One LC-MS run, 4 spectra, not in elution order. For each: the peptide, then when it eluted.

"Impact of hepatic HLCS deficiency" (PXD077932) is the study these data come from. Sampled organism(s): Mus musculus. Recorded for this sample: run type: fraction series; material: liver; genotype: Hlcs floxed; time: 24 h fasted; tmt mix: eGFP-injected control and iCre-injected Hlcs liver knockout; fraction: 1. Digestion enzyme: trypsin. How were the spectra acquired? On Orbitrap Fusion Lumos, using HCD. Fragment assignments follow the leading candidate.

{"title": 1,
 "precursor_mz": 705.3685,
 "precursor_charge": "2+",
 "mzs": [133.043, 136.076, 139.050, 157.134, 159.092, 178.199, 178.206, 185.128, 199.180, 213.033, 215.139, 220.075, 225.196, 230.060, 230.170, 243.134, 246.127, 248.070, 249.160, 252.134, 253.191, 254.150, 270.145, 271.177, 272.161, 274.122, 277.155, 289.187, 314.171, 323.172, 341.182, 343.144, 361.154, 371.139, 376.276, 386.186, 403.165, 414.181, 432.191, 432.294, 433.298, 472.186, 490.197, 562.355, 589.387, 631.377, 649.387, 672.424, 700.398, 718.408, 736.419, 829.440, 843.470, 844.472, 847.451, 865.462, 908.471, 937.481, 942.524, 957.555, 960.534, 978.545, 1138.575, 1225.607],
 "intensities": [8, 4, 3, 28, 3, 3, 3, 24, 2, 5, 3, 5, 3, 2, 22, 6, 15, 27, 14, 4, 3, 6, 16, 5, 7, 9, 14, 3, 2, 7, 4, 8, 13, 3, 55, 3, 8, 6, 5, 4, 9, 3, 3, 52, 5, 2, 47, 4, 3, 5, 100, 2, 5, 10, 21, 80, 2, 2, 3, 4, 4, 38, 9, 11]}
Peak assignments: 736.419: y4, 865.462: y5, 376.276: y1, 562.355: y2, 649.387: y3, 978.545: y6, 157.134: a2, 248.070: int(SC(cam)), 185.128: b2, 230.170: whole tag, 847.451: y5-H2O, 246.127: int(C(cam)L-CO), 361.154: int(LSC(cam)), 1225.607: y8, 274.122: int(C(cam)L), 1138.575: y7, 403.165: int(C(cam)LE), 133.043: imm C(cam), 343.144: int(LSC(cam)-H2O), 272.161: b3, 414.181: b4-H2O, 254.150: b3-H2O, 243.134: int(LE), 220.075: int(SC(cam)-CO), 718.408: y4-H2O, 432.191: b4, 960.534: y6-H2O, 490.197: int(SC(cam)LE), 215.139: int(LE-CO), 159.092: imm W, 631.377: y3-H2O, 230.060: int(SC(cam)-H2O)
Proposed sequence: ALSC(cam)LESSWK(tmt) - 0.99
Recorded at 34.3 min

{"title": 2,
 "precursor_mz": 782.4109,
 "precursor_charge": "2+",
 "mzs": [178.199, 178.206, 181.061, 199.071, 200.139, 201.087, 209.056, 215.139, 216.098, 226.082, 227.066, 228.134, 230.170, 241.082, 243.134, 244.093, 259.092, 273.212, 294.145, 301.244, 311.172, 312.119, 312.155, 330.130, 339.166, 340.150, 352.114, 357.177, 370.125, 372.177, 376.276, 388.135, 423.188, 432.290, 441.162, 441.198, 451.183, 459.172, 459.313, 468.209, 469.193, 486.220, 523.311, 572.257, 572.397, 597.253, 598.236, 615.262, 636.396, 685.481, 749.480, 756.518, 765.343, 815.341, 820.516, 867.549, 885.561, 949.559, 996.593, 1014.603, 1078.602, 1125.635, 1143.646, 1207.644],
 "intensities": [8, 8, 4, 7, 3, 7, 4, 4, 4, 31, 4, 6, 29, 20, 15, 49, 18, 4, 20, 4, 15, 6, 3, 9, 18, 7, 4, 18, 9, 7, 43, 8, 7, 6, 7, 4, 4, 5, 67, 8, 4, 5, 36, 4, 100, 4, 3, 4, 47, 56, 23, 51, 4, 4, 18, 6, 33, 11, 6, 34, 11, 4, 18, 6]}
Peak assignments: 572.397: y3-CH4SO, 459.313: y2-CH4SO, 685.481: y4-CH4SO, 756.518: y5-CH4SO, 244.093: b2, 636.396: y3, 376.276: y1, 523.311: y2, 1014.603: y7-CH4SO, 885.561: y6-CH4SO, 226.082: b2-H2O, 230.170: whole tag, 749.480: y4, 820.516: y5, 357.177: b3, 339.166: b3-H2O, 1143.646: y8-CH4SO, 949.559: y6, 1078.602: y7, 330.130: int(EEA), 370.125: int(EEE-H2O), 468.209: b4-H2O, 388.135: int(EEE), 372.177: int(LEE), 340.150: b3-NH3, 1207.644: y8, 312.119: int(EEA-H2O), 459.172: int(EEEA), 486.220: b4, 227.066: b2-NH3, 216.098: a2, 597.253: b5-H2O, 815.341: b7, 469.193: b4-NH3, 615.262: b5, 598.236: b5-NH3
Proposed sequence: ENLEEEAIIM(ox)K(tmt) - 0.99
Recorded at 32.1 min

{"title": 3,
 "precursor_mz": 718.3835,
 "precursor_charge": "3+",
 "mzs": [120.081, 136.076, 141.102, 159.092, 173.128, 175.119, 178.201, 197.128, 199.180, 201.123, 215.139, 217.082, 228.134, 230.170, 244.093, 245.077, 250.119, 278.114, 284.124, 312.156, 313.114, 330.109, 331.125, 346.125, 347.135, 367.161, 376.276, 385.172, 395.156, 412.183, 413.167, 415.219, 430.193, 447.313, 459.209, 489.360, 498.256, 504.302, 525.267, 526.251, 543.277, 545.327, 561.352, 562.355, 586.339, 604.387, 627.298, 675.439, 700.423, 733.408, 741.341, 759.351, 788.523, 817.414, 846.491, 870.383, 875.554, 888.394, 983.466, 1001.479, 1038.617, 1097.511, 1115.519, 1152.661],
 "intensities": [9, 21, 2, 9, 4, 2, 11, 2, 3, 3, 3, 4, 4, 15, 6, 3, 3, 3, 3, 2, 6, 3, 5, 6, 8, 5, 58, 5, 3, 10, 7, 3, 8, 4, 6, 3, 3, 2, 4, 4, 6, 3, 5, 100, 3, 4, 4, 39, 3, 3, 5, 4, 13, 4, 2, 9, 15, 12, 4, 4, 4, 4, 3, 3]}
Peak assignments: 562.355: y2, 376.276: y1, 675.439: y3, 136.076: imm Y, 875.554: y5, 230.170: whole tag, 788.523: y4, 888.394: b8, 412.183: b4-H2O, 870.383: b8-H2O, 159.092: imm W, 430.193: b4, 413.167: b4-NH3, 543.277: b5, 346.125: int(TDE), 313.114: b3-H2O, 244.093: b2, 459.209: int(ITDE), 741.341: b7-H2O, 331.125: b3, 983.466: b9-H2O, 525.267: b5-H2O, 627.298: b6-NH3, 217.082: int(TD), 526.251: b5-NH3, 173.128: int(SL-CO), 1097.511: b10-H2O, 759.351: b7, 228.134: int(IN), 1001.479: b9, 1038.617: y6, 245.077: int(DE), 278.114: int(NY), 1115.519: b10, 250.119: int(NY-CO), 545.327: y2-NH3, 201.123: int(SL), 215.139: int(IT), 1152.661: y7, 415.219: int(DSVI), 197.128: int(IT-H2O)
Proposed sequence: QDSVITDEINYSLIWK(tmt) - 0.99
Recorded at 62.3 min

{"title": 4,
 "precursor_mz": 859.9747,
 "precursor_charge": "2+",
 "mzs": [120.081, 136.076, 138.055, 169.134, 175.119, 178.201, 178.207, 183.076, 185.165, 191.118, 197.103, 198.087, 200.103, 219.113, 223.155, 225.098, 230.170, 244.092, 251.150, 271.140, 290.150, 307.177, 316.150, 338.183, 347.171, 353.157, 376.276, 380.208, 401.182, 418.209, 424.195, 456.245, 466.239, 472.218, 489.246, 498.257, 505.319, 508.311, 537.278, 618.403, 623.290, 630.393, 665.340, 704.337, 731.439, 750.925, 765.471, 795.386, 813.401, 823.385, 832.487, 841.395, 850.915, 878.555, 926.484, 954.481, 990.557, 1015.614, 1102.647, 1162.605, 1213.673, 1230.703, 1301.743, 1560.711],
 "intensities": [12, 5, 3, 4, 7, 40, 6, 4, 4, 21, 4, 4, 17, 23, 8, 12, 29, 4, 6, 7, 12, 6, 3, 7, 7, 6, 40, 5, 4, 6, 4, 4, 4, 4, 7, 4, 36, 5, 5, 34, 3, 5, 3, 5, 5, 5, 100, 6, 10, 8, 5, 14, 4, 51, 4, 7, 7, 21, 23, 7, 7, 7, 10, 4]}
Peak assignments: 765.471: y4, 878.555: y5, 376.276: y1, 505.319: y2, 618.403: y3, 230.170: whole tag, 219.113: b2, 1102.647: y7, 191.118: a2, 1015.614: y6, 200.103: int(AQ), 841.395: b8, 290.150: b3, 120.081: imm F, 225.098: int(SH), 813.401: a8, 1301.743: y9, 823.385: b8-H2O, 223.155: int(HI-CO), 1230.703: y8, 489.246: b5, 338.183: int(SHI), 271.140: int(AQA), 1213.673: y8-NH3, 954.481: b9, 347.171: int(FAQ), 418.209: b4, 251.150: int(HI), 353.157: int(QSH), 508.311: y6²⁺, 750.925: y11²⁺, 704.337: b7, 424.195: int(AQSH), 401.182: b4-NH3, 926.484: a9, 466.239: int(QSHI), 472.218: b5-NH3, 197.103: int(SH-CO)
Proposed sequence: AFAQAQSHIFIEK(tmt) - 0.99
Recorded at 27.2 min